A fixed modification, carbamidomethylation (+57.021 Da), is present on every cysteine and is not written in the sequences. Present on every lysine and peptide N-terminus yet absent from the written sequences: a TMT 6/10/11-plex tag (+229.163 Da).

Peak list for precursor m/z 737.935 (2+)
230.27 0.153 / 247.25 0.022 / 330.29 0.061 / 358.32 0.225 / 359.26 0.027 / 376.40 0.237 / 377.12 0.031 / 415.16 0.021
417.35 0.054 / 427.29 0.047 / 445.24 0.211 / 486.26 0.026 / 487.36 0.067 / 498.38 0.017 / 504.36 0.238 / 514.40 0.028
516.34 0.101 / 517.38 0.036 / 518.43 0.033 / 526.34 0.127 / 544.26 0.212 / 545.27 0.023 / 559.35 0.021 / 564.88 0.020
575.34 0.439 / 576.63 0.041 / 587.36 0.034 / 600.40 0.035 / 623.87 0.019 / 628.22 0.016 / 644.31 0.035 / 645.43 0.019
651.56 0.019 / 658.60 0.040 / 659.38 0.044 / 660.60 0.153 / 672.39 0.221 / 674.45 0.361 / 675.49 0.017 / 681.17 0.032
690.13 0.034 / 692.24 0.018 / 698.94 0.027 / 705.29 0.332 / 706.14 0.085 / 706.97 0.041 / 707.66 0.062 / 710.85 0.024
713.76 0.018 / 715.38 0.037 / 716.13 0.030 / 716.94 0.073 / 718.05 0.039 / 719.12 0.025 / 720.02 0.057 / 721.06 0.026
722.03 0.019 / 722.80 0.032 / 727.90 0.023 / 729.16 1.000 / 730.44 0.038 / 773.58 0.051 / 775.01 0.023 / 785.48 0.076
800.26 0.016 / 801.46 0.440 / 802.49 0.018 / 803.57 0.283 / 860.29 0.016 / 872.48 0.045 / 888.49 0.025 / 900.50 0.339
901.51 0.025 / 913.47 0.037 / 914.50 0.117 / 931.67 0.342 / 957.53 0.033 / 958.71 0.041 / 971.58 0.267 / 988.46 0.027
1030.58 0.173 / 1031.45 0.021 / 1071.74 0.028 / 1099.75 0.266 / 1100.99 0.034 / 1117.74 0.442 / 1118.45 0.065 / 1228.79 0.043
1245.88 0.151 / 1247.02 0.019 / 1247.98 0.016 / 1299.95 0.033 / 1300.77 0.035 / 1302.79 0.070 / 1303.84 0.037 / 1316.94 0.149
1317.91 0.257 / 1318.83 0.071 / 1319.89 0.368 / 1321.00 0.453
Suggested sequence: QSVQEVAQK (0.99)
From protein: General transcription factor TFIIB (PAPYR_5375, A0ABQ8UHY4) | Species: Paratrimastix pyriformis | Residues the ladder does not order: none
Matched peaks: 330.29 a1 | 358.32 b1 | 376.40 y1 | 417.35 a2 | 427.29 b2-H2O | 445.24 b2 | 487.36 y2-NH3 | 504.36 y2 | 516.34 a3 | 526.34 b3-H2O | 544.26 b3 | 545.27 b3 13C | 575.34 y3 | 672.39 b4 | 674.45 y4 | 675.49 y4 13C | 729.16 precursor-H2O++ | 785.48 y5-H2O | 801.46 b5 | 802.49 b5 13C | 803.57 y5 | 900.50 b6 | 901.51 b6 13C | 913.47 y6-H2O | 914.50 y6-NH3 | 931.67 y6 | 971.58 b7 | 1030.58 y7 | 1031.45 y7 13C | 1099.75 b8 or y8-H2O | 1117.74 y8

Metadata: The sample was prepared from Paratrimastix pyriformis. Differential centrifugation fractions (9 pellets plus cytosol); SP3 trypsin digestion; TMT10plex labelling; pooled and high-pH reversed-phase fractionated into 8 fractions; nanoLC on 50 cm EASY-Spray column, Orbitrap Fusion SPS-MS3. The sample: material: cells; tmt channels: differential centrifugation subcellular fractions (LOPIT). Proteolysis was carried out with trypsin. Acquired on Orbitrap Fusion with CID. The fragment scans are low resolution (about ±0.5 m/z).